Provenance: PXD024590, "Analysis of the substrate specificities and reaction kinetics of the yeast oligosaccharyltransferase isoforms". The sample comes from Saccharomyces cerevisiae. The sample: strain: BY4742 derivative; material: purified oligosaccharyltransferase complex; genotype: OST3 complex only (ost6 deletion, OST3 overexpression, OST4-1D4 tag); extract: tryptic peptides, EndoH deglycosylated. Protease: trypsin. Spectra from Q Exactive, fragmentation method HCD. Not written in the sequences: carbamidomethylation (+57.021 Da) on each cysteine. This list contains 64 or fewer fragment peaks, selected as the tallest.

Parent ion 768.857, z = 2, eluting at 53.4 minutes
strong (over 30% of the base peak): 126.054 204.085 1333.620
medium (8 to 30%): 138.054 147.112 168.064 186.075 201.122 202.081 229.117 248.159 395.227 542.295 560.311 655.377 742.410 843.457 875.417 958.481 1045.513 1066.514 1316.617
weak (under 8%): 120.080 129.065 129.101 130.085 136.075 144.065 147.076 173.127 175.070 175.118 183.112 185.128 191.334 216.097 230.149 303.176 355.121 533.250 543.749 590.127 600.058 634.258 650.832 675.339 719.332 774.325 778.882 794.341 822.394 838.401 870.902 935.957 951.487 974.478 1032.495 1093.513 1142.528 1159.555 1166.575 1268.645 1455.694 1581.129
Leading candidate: SSNSDTSIFFTK with O-linked sugar of composition HexNAc1 (+203.079 Da); the site is not settled, probability 0.90
Observed mass: 1535.699 Da
Explained peaks:
147.11,y1
248.16,y2
395.23,y3
542.30,y4
655.38,y5
742.41,y6
843.46,y7
958.48,y8
1045.51,y9
1159.56,y10
175.07,b2
129.10,y1-H2O
130.09,y1-NH3
230.15,y2-H2O
1142.53,y10-NH3
774.33,b8-H2O
147.08,a2
138.05,ox HexNAc fragment
144.07,ox HexNAc fragment
168.06,ox HexNAc-2H2O
186.08,ox HexNAc-H2O
204.09,ox HexNAc
1333.62,Y0
173.13,int. SI-CO
183.11,int. SI-H2O
201.12,int. SI
202.08,int. SN
120.08,immonium F